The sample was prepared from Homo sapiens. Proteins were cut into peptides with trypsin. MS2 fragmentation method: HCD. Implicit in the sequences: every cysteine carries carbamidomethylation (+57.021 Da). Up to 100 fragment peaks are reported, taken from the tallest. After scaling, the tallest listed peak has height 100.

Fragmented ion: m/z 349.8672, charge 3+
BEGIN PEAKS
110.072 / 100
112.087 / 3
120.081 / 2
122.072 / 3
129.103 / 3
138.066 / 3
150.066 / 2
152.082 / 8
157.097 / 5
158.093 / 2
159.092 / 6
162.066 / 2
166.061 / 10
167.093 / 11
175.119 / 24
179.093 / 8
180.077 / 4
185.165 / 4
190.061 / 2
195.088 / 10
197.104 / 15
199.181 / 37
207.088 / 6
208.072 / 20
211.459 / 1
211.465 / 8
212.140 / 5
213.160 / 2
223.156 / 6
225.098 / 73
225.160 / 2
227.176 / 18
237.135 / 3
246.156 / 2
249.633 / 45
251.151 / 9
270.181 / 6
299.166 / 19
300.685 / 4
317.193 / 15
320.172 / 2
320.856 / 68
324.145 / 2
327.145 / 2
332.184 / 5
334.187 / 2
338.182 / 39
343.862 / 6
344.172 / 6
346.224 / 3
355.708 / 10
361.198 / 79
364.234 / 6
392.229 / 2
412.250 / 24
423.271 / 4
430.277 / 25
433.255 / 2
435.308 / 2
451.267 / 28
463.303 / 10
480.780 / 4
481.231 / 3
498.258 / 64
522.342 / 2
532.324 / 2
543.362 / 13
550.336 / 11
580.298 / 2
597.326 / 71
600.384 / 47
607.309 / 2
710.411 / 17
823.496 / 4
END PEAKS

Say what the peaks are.
ion	m/z
y1	175.12
y2	361.20
y3	498.26
y3++	249.63
y4	597.33
y4++	299.17
y5	710.41
y5++	355.71
y6	823.50
y6++	412.25
y7++	480.78
y7+++	320.86
b2	225.10
b3	338.18
b4	451.27
b5	550.34
y1-NH3	158.09
y2-NH3	344.17
y3-NH3	481.23
y4-NH3	580.30
b2-H2O	207.09
b3-H2O	320.17
b4-H2O	433.26
b5-H2O	532.32
a2	197.10
a4	423.27
a5	522.34
parent-H2O+++	343.86
int IV-CO	185.17
int LI-CO	199.18
int IV	213.16
int HL-CO	223.16
int LI	227.18
int VH	237.14
int HL	251.15
int HW	324.15
int HLI	364.23
int HLIV	463.30
imm(H)	110.07
imm(R-NH3)	112.09
imm(W)	159.09

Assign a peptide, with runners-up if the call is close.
{"SHLIVHWR": "high"}